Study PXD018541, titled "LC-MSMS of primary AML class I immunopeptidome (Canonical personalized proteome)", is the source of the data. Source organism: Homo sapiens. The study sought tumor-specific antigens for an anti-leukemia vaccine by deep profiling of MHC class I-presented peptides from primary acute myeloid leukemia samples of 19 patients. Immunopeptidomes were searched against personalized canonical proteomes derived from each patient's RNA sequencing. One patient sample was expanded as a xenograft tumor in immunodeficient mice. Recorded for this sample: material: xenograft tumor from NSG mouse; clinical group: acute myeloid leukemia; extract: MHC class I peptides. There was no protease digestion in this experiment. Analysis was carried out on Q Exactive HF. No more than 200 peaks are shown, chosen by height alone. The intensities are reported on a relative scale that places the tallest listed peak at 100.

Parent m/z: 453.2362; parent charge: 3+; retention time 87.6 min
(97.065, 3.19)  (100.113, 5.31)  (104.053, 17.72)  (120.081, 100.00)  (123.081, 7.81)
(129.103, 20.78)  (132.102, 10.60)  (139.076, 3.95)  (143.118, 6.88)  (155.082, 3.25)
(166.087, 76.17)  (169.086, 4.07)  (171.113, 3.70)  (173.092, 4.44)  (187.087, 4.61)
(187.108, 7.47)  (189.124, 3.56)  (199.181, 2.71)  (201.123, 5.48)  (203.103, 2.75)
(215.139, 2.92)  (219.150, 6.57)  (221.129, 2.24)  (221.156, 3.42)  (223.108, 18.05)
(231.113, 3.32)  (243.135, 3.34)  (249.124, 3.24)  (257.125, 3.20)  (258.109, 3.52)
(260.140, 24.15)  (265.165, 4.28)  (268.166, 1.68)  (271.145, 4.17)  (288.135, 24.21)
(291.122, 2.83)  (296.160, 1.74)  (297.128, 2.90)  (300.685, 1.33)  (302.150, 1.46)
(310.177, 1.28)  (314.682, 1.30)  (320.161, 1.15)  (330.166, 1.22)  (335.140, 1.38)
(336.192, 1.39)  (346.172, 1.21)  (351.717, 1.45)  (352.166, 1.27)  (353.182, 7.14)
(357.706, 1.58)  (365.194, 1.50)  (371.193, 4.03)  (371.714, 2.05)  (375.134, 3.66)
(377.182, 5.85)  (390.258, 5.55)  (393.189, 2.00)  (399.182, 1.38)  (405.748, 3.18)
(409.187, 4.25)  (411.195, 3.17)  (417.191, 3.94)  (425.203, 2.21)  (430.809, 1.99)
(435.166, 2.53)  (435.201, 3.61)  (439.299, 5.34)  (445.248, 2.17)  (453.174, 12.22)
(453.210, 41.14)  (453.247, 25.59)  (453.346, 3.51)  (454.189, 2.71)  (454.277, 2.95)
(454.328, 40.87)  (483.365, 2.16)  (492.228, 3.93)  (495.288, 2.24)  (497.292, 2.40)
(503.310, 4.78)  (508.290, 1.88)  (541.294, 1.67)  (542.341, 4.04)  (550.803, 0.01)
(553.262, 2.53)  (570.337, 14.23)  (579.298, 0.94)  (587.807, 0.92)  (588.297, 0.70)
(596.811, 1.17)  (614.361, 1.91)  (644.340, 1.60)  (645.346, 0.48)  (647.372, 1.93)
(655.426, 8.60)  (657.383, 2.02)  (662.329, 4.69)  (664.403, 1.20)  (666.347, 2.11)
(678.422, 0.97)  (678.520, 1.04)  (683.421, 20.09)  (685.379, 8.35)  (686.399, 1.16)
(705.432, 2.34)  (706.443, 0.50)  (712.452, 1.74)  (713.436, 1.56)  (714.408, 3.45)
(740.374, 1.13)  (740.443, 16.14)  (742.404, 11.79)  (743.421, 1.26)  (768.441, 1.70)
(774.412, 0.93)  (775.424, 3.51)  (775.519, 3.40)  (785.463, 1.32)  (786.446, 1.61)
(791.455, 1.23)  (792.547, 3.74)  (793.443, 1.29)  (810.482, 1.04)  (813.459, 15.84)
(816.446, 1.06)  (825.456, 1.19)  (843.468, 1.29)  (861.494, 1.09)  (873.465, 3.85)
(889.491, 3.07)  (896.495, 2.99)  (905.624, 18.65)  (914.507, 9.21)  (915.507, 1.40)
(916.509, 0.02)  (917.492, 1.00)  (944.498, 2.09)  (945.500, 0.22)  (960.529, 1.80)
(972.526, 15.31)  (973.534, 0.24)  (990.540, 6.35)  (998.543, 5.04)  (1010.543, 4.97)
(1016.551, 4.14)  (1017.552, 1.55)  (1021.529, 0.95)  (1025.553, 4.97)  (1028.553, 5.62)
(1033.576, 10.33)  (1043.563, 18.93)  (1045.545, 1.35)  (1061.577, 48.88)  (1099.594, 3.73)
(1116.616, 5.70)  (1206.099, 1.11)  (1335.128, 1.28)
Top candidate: KRISEQFTAMF
P(correct): 0.99
Modifications: none | Chemical formula: C61H96N16O17S | Mass error: +0.6 ppm | Share of listed intensity explained: 32% | Neutral mass: 1356.687 Da | Order taken from the database: K1-E5
Peak annotations:
Imm-M: 104.053
Imm-F: 120.081
y1: 166.087
y2: 297.128
int(FTA-H2O): 302.150
int(FTA): 320.161
int(ISE): 330.166
b6 2+: 371.714
int(QFT): 377.182
b7 2+: 445.248
b10-H2O 2+: 587.807
b10-NH3 2+: 588.297
b10 2+: 596.811
b5: 614.361
a7: 861.494
b7: 889.491
b8-H2O: 972.526
b8-H2O iso1: 973.534
b8: 990.540
a9: 1033.576
b9-H2O: 1043.563
b9: 1061.577